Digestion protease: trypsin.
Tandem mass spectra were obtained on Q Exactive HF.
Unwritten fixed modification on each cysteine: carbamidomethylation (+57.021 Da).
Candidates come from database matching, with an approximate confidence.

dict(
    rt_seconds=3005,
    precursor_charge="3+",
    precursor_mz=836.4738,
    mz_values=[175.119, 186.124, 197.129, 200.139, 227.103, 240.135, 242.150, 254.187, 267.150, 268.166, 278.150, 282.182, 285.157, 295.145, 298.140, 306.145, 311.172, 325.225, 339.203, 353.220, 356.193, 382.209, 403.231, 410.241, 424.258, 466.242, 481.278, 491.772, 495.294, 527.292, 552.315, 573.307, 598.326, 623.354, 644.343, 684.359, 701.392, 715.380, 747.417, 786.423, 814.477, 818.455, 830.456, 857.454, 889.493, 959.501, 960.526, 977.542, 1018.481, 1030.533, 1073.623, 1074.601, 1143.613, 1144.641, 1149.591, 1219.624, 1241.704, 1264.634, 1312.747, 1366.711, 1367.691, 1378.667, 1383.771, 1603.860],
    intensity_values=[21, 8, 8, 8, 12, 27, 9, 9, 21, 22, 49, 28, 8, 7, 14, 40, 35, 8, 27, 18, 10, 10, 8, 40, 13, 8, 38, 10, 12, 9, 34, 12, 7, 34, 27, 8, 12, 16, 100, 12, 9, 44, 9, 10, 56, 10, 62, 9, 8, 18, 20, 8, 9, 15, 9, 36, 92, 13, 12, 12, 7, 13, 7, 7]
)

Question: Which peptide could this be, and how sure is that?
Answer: AAPAVAAAPAIGYAAPAIAAAPALGYAR 0.99

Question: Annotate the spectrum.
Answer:
  175.12 y1
  240.14 b3
  242.15 int AVA
  268.17 int PAV
  282.18 int PAI
  306.15 int YAA
  311.17 b4
  339.20 int APAV
  353.22 int APAI
  410.24 b5
  424.26 int PAIAA
  466.24 y4
  481.28 b6
  495.29 int PAIAAA
  552.32 b7
  573.31 int PAIGYA
  623.35 b8
  747.42 y7
  818.46 y8
  830.46 prec-H2O+++
  889.49 y9
  960.53 y10
  1144.64 y12
  1241.70 y13
  1312.75 y14
  1383.77 y15
  1603.86 y17

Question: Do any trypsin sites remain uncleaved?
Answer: No missed cleavages.

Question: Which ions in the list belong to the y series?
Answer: y1, y4, y7, y8, y9, y10, y12, y13, y14, y15 and y17.

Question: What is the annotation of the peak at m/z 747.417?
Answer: The signal at m/z 747.417 corresponds to y7, namely the last 7 residues (PALGYAR), charge 1+.

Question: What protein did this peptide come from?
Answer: Cuticle protein 38 (P04375, Locusta migratoria), residues 62 to 89.